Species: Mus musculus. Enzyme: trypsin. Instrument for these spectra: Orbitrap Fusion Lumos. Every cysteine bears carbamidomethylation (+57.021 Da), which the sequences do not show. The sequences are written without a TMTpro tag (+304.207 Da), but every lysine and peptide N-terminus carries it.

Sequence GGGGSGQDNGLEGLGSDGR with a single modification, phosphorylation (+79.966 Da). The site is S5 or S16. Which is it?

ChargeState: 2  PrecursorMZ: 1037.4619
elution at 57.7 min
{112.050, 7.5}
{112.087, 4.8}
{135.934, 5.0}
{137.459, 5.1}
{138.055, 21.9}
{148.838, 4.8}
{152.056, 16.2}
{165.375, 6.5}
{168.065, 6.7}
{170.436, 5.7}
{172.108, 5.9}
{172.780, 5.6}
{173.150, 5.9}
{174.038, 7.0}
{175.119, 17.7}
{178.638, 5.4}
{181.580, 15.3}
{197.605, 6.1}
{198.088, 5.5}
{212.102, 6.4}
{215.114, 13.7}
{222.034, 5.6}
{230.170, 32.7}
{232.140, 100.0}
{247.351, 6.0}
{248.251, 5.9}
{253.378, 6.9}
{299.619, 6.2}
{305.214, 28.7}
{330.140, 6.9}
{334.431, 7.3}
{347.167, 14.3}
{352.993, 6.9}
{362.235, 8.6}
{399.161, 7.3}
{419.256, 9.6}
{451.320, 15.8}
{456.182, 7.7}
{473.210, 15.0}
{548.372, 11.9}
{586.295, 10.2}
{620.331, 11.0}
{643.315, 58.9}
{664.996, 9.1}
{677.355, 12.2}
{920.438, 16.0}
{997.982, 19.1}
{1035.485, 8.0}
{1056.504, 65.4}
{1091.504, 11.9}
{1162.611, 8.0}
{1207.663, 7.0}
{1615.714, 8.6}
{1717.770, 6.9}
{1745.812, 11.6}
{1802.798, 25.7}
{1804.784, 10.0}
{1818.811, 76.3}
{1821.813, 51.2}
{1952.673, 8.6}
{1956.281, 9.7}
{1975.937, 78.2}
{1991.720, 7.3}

Modification site S16, peptide GGGGSGQDNGLEGLGS[+79.9663]DGR. S16 fits b6 at 677.355, b8 at 920.438 and b10 at 1091.504; the alternative, S5, fails to.

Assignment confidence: 0.99
Labelled peaks: {"y2": 232.140, "y11-H3PO4": 1056.504, "y7-H3PO4": 643.315, "cleaved tag": 305.214, "y1": 175.119, "b8": 920.438, "y5-H3PO4": 473.210, "y3": 347.167, "y2-NH3": 215.114, "b6": 677.355, "b10": 1091.504, "b5": 620.331, "y6-H3PO4": 586.295, "b2": 419.256, "b1": 362.235, "y3-NH3": 330.140, "imm. R-NH3": 112.087}